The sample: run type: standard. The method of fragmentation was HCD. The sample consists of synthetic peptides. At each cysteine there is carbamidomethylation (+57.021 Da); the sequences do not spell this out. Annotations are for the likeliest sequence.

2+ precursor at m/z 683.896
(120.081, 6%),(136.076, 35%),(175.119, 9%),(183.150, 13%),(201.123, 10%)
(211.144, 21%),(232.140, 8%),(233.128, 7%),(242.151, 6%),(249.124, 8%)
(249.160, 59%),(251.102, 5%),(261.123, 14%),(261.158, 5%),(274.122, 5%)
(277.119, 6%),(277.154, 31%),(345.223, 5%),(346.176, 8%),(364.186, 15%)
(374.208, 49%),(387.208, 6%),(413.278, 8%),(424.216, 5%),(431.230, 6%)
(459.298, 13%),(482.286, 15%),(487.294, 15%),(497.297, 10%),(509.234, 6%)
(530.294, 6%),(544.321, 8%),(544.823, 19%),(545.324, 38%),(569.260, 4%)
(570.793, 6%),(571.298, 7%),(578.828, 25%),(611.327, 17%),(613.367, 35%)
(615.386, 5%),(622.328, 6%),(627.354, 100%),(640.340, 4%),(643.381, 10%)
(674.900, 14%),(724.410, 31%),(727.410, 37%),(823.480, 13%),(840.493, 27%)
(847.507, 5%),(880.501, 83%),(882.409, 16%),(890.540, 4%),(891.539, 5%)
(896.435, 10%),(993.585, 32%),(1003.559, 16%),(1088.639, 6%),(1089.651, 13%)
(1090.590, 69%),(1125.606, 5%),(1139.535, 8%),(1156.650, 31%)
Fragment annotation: 175.12 y1 +R, 232.14 y2 +G, 345.22 y3 +I, 482.29 y4 +H, 611.33 y5 +E, 724.41 y6 +L, 823.48 y7 +V, 880.50 y8 +G, 993.59 y9 +I, 497.30 y9++, 1156.65 y10 +Y, 578.83 y10++, 627.35 y11++ +P, 211.14 b2 +LP, 374.21 b3 +Y, 487.29 b4 +I, 643.38 b6 +GV, 183.15 a2, 459.30 a4, 615.39 a6, 233.13 PY-CO internal, 249.16 YI-CO internal, 261.12 PY internal, 277.15 YI internal, 431.23 PYIG internal, 530.29 PYIGV internal, 136.08 Y immonium
Peptide call: LPYIGVLEHIGR
Assignment confidence: near certain, 99%
Lower-ranked matches: none in contention
Modified residues: none
Molecular formula: C64H103N17O16
Calculated mass: 1365.7769 Da
Bond coverage: 11 of 11
Measured neutral mass: 1365.777 Da
Residues whose order the peaks leave open: none